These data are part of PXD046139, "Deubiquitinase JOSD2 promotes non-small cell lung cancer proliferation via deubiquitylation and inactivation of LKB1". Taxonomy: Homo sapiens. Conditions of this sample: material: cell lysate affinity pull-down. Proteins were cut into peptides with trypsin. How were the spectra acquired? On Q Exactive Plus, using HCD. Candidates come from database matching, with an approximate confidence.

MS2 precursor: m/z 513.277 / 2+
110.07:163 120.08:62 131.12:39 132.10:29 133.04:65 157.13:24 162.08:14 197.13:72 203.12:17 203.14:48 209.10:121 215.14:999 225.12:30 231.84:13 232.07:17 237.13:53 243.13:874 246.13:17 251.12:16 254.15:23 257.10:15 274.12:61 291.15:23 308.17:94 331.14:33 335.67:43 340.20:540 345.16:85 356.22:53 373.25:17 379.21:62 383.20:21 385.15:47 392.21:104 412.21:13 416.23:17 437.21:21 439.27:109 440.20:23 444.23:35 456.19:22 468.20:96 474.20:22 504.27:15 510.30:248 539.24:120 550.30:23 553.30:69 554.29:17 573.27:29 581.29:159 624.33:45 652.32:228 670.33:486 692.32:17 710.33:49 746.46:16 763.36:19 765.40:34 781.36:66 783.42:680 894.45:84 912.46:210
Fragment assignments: immonium H at 110.07, y1 at 132.10, immonium C(cam) at 133.04, y2 at 203.14, internal HA at 209.10, a2 at 215.14, b2-H2O at 225.12, internal C(cam)A at 232.07, internal VH at 237.13, b2 at 243.13, internal LC(cam)-CO at 246.13, internal LC(cam) at 274.12, internal AVH at 308.17, internal C(cam)AV at 331.14, y6 2+ at 335.67, y3 at 340.20, internal LC(cam)A at 345.16, b3 at 356.22, internal AVHA at 379.21, y7 2+ at 392.21, b7 2+ at 412.21, y4 at 439.27, internal LC(cam)AV at 444.23, internal C(cam)AVH at 468.20, internal ELC(cam)A at 474.20, precursor-H2O 2+ at 504.27, y5 at 510.30, y6 at 670.33, y7 at 783.42, b8 at 894.45, y8 at 912.46
Proposed peptide: LELC(cam)AVHAL [confident]
Chemical formula: C45H76N12O13S; Share of listed intensity explained: 80%; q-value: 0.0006; Protein match: Josephin-2 (JOSD2, Q8TAC2); Protein positions: 21-29; Neutral mass: 1024.539 Da